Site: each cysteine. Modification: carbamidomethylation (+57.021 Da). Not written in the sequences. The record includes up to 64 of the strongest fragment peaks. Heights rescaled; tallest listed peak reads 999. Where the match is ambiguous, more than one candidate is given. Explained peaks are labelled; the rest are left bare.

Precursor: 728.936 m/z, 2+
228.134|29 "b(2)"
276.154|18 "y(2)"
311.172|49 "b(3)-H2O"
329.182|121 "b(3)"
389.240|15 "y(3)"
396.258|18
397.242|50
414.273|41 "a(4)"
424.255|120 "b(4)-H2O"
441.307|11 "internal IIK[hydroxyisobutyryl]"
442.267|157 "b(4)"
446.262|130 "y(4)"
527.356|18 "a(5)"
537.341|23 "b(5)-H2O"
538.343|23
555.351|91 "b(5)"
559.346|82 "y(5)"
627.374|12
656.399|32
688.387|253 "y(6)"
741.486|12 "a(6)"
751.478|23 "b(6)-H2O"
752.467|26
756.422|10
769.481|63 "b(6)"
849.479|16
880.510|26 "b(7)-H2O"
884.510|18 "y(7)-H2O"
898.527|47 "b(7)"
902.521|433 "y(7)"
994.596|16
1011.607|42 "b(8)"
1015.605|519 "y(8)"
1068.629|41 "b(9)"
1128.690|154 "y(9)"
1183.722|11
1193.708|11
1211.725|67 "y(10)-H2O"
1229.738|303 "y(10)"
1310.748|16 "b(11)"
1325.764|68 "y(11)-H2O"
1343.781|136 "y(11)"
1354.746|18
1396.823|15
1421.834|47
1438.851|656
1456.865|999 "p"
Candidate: INTIIK[hydroxyisobutyryl]ELGLEK, 90%
Formula: C66H117N15O21; Calculated monoisotopic mass: 1455.8548 Da; Matched intensity: 81%; Backbone bonds with an ion: 11 of 11; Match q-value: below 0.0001; Protein: Broad substrate specificity ATP-binding cassette transporter ABCG2 (Abcg2, Q7TMS5); Position in protein: 160-171; Neutral mass: 1455.857 Da; Residues the ladder does not order: none

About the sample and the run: The analysed material came from Mus musculus. Sample conditions: material: kidney. The peptides come from proteins digested with trypsin. Note that the instrument was timsTOF Pro. Fragment peaks have been charge-reduced to 1+ wherever their charge could be determined.